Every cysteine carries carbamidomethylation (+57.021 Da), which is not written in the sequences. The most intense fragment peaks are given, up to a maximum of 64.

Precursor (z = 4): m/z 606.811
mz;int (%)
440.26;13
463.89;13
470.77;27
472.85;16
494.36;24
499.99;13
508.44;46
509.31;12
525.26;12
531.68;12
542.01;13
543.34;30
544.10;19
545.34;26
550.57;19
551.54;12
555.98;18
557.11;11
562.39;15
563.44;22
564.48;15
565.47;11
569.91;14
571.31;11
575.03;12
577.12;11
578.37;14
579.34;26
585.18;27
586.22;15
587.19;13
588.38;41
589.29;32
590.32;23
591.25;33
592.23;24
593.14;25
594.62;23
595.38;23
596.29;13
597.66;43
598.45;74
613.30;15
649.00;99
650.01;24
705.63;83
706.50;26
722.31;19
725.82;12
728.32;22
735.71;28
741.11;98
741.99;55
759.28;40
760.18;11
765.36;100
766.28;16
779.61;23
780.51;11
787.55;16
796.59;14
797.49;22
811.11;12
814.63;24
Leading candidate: MAIHWGTFALANEHYLEPPVK
Conf.: firm, 99%
Mods: none; Formula: C114H166N28O29S; Bonds covered: 6 of 20; Order not shown by the fragments: A2-T7, A11-E17, P18-K21
Identified fragments:
440.26  y(4)
649.00  y(11)^2
705.63  y(12)^2
741.11  y(13)^2
814.63  y(14)^2
765.36  y(20)^3
797.49  b(7)
508.44  b(9)^2

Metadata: Experimental condition: run type: standard; material: synthetic tryptic peptide pool. The mass spectrometer used was Orbitrap Fusion ETD, with CID as the fragmentation method. Expect fragment mass errors of up to 0.5 m/z. No biological sample was used; the peptides were synthesised.